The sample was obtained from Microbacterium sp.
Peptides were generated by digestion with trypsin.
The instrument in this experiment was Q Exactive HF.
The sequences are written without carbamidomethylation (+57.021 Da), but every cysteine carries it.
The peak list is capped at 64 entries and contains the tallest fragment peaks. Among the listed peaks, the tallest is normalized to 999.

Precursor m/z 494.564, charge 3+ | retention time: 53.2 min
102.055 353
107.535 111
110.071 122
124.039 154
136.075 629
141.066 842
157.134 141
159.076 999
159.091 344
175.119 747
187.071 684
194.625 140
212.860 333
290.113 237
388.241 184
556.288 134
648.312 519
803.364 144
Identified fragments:
- imm E, 102.055
- imm Y, 136.075
- a2, 159.076
- imm W, 159.091
- y1, 175.119
- b2, 187.071
- y3++, 194.625
- y3, 388.241
- y5-H2O, 556.288
- y11++, 648.312
First choice: GEGSYLWDADGRR 0.90
Modifications: none; Cleavages seen: 3 of 12; Observed mass: 1480.670 Da; Order not fixed by the main ion series: G1-E2, G3-D10, G11-R12